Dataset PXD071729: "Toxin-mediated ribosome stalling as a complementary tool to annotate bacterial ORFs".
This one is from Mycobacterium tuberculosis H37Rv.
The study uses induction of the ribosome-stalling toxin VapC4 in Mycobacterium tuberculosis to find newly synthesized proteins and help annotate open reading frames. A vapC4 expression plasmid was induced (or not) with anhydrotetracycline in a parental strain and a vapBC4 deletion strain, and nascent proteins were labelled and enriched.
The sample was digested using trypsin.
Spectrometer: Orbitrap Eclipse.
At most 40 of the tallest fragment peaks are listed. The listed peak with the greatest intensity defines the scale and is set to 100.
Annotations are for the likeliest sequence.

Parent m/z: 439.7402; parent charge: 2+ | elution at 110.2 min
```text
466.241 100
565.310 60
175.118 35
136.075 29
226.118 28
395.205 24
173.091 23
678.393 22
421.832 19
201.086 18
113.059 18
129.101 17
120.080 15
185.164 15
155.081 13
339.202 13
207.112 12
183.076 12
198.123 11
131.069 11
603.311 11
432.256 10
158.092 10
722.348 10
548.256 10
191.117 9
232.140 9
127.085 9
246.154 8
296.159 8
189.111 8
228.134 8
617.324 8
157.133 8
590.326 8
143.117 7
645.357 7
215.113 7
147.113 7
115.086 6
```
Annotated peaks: y1+ = 175.118, y2+ = 232.140, y3+ = 395.205, y4+ = 466.241, y5+ = 565.310, y6+ = 678.393, b2+ = 201.086, y1-NH3+ = 158.092, y2-NH3+ = 215.113, b2-H2O+ = 183.076, b3-H2O+ = 296.159, a2+ = 173.091, immonium Y = 136.075
Peptide call: EALVAYGR, very strong
Modifications: none | Elemental formula: C39H63N11O12 | Precursor error: +0.1 ppm | Explained intensity: 54% | Protein match: (2E,6E)-farnesyl diphosphate synthase (Rv3398c, P9WKH1) | Location: 225-232 | Protein's organism: Mycobacterium tuberculosis | Observed mass: 877.466 Da | Order not shown by the fragments: E1-A2